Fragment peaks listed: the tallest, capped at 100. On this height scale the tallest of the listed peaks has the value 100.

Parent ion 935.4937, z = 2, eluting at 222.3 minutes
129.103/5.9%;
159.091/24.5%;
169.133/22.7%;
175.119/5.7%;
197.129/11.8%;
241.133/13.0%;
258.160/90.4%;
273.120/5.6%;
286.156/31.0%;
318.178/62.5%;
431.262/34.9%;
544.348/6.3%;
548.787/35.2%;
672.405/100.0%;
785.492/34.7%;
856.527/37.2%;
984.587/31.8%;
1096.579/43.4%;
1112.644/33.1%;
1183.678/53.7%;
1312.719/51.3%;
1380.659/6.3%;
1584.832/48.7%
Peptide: WVSNAEAQQAIGALLGGGK
Conf.: 0.99
Theoretical neutral mass: 1868.9745 Da
Mass error: -0.9 ppm
Taxon: Pseudomonas putida
Precursor neutral mass: 1868.973 Da
Order not shown by the fragments: W1-V2, S3-A5, G12-A13, G16-K19
Fragment annotation:
y8	672.405
a2	258.160
y4	318.178
y13	1183.678
y14	1312.719
y17	1584.832
y10	856.527
y5	431.262
y9	785.492
y12	1112.644
y11	984.587
b2	286.156
imm W	159.091
y6	544.348
y1-H2O	129.103
internal SNA	273.120

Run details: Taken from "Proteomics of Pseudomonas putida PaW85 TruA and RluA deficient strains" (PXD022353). Sample from Pseudomonas putida KT2440. Sample details: strain: PaW85 (KT2440 isogenic); material: whole cells; genotype: rluA deletion; medium: M9 glucose + casamino acids; time: mid-log phase. The digestion used trypsin. Mass spectrometer: LTQ Orbitrap XL.